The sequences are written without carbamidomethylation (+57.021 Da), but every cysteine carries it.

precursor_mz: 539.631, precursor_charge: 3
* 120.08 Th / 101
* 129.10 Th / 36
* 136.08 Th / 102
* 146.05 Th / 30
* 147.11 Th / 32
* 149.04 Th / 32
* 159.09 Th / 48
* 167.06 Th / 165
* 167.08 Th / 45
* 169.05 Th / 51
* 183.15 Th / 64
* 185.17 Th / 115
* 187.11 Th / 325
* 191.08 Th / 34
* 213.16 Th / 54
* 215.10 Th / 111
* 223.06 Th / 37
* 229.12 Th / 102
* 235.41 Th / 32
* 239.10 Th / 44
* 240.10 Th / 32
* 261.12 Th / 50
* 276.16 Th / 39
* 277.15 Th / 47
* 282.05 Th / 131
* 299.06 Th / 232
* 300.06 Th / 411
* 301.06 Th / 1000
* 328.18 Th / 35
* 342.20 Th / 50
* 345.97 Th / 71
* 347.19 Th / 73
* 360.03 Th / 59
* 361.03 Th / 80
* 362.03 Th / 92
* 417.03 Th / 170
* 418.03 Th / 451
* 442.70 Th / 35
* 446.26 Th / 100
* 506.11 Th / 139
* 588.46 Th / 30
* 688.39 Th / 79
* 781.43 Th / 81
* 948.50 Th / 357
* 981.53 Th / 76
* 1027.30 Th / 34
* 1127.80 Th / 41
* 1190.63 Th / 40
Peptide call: DVIVELPYEIVAEK
Reliability: 0.99
Modified residues: none; Chemical formula: C75H121N15O24; Theoretical neutral mass: 1615.8709 Da; Neutral mass: 1615.871 Da
Peaks accounted for: y1-18 129.10, imm(Y) 136.08, y1 147.11, a2 187.11, b2 215.10, y2 276.16, b3 328.18, internal IVE 342.20, y3 347.19, y4 446.26, y6 688.39, y8 948.50, y10 1190.63

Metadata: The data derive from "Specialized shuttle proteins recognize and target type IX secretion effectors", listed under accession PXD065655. Biological source: Flavobacterium johnsoniae. Conditions of this sample: strain: CJ1827 (streptomycin-resistant derivative of ATCC 17061); material: cell lysate; medium: Casitone Yeast Extract (CYE); extract: anti-GFP co-immunoprecipitation after DSSO cross-linking. Enzyme: trypsin. The spectra were recorded on Q Exactive Plus. Multiply charged fragments may be listed at their singly charged m/z, since the data were charge-deconvoluted.